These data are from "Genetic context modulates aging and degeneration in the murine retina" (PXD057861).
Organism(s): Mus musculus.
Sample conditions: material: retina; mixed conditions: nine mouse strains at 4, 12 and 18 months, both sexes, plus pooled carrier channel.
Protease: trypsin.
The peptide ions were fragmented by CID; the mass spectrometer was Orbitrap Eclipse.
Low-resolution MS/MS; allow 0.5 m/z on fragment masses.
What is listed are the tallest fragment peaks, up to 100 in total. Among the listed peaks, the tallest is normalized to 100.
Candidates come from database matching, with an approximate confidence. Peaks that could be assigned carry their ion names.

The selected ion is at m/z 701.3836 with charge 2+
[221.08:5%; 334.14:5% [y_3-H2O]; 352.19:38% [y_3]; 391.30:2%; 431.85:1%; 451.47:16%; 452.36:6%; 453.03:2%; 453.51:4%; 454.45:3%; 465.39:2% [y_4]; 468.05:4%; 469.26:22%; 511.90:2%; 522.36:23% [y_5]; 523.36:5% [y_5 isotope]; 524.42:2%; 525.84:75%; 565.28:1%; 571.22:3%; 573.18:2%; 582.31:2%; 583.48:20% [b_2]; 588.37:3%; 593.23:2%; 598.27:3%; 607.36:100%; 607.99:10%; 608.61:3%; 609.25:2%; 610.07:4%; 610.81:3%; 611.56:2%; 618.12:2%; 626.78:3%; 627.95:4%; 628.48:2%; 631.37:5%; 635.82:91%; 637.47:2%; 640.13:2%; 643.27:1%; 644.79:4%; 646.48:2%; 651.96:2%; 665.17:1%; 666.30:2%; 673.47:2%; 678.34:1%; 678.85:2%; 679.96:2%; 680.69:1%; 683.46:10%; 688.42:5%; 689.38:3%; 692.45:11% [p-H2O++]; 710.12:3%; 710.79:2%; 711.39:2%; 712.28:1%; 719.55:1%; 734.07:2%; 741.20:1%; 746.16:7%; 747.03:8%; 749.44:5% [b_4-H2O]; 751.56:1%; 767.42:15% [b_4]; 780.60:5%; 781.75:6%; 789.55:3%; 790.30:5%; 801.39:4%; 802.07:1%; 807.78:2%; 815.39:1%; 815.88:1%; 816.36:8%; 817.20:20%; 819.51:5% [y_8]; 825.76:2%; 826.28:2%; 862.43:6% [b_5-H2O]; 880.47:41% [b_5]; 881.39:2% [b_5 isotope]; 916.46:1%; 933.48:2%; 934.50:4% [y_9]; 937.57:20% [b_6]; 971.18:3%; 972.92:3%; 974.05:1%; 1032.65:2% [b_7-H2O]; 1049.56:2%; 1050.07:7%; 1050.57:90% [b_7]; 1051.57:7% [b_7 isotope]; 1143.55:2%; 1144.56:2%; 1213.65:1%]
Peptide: [TMTpro]-YDPSIGIYGL (firm)
Formula: C60[13C]7H101N11[15N]2O19
Theoretical neutral mass: 1400.7512 Da
Backbone bonds with an ion: 6 of 9
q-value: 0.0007
Species: Mus musculus
Termini: one end was not made by the enzyme
Order not shown by the fragments: P3-S4, Y8-L10